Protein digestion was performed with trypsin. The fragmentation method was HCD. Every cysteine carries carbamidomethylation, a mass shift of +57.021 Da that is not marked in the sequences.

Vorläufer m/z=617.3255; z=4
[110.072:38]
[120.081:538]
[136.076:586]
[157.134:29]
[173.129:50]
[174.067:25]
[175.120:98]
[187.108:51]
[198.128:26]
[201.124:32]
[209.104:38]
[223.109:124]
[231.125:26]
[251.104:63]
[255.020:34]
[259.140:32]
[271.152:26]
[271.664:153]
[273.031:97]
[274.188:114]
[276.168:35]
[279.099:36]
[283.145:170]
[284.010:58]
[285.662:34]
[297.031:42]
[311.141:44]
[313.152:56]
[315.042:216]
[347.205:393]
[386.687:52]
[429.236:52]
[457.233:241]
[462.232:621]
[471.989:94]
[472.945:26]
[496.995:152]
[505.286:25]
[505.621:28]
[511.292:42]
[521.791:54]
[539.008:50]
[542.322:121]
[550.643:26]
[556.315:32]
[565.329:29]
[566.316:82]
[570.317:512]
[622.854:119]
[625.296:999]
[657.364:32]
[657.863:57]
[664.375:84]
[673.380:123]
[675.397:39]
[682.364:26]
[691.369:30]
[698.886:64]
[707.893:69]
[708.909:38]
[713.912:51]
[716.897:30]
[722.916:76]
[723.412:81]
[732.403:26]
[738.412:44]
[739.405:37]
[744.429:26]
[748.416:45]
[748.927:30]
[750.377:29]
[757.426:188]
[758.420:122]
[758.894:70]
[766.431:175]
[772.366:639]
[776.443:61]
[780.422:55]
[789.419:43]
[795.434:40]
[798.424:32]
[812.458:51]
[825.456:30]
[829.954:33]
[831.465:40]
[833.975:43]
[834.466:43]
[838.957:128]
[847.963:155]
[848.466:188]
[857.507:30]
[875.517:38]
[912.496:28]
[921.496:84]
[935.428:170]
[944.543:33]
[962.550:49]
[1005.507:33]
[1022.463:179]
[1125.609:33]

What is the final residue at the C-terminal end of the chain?
R (arginine).

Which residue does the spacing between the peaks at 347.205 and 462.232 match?
The gap amounts to 115.027; the matching residue is aspartate (D) at residue mass 115.027.

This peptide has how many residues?
21 residues in total.

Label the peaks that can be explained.
imm H = 110.07 | imm F = 120.08 | imm Y = 136.08 | int TV-CO = 173.13 | y1 = 175.12 | int VS = 187.11 | int TV = 201.12 | int HA = 209.10 | y4-NH3++ = 223.11 | int SY = 251.10 | y2-NH3 = 259.14 | b2 = 271.15 | y2 = 276.17 | int YD = 279.10 | int YF-CO = 283.15 | b4++ = 285.66 | int YF = 311.14 | y5++ = 313.15 | y3 = 347.21 | y6++ = 386.69 | a3 = 429.24 | b3 = 457.23 | y4 = 462.23 | b14+++ = 511.29 | b9-H2O++ = 521.79 | a4 = 542.32 | b10++ = 566.32 | b4 = 570.32 | b11++ = 622.85 | y5 = 625.30 | b12-H2O++ = 664.38 | b12++ = 673.38 | b13-H2O++ = 713.91 | b13++ = 722.92 | b13++ isotope = 723.41 | b6 = 738.41 | b14-H2O++ = 757.43 | b14++ = 766.43 | y6 = 772.37 | b7 = 795.43 | b15-H2O++ = 838.96 | b15++ = 847.96 | b15++ isotope = 848.47 | b16-H2O++ = 912.50 | b16++ = 921.50 | y7 = 935.43 | y8 = 1022.46

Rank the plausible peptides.
RNWIPAGKHALTVSYFYDATR (prob. 99%)

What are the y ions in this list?
y1, y2, y3, y4, y5, y6, y7 and y8.

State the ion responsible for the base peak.
m/z 625.296 is y5: the last 5 residues (YDATR), charge 1+.

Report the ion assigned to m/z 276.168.
The signal at m/z 276.168 corresponds to y2, namely the last 2 residues (TR), charge 1+.